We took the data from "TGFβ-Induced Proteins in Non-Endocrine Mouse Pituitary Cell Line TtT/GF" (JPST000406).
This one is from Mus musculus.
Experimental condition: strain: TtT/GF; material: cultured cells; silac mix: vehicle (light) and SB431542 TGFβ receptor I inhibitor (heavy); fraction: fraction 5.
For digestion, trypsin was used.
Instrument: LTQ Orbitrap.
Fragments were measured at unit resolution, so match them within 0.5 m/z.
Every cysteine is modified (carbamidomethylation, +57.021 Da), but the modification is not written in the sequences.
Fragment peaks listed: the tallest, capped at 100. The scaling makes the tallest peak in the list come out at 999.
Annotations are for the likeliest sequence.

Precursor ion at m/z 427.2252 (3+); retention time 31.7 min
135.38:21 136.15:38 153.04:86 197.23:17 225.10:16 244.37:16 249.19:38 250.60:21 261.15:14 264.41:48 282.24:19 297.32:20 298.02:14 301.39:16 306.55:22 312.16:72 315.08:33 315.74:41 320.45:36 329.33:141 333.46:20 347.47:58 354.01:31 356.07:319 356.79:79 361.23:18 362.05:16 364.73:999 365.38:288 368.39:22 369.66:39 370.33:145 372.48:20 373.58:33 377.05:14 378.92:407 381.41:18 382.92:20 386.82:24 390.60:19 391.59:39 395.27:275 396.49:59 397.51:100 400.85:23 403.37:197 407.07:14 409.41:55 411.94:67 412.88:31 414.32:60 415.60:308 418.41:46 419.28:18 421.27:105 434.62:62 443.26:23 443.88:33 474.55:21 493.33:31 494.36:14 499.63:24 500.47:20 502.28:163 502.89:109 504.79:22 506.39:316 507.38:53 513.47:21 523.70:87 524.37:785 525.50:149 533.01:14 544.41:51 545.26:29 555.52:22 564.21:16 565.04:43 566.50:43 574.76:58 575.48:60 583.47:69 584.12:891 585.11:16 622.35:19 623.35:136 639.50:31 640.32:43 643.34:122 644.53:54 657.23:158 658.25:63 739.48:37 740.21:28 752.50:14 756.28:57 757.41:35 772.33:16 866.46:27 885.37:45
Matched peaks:
- 153.04: y1
- 395.27: y3
- 524.37: y4
- 623.35: y5
- 312.16: y5(2+)
- 866.46: y7
- 502.28: y8(2+)
- 584.12: y9(2+)
- 657.23: b5
- 329.33: b5(2+)
- 756.28: b6
- 378.92: b6(2+)
- 885.37: b7
- 443.26: b7(2+)
- 249.19: a2
- 421.27: p-18(3+)
- 525.50: y4 M+1
- 658.25: b5 M+1
- 757.41: b6 M+1
What it could be:
  LYHNEVEIEK[Label:13C(6)]: secure
Modified residues: a heavy SILAC label on K10
Formula: C51[13C]6H88N14O19
Calculated monoisotopic mass: 1278.6551 Da
Precursor mass error: -1.1 ppm
Explained intensity: 41%
Cleavages seen: 7 of 9
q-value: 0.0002
Precursor neutral mass: 1278.654 Da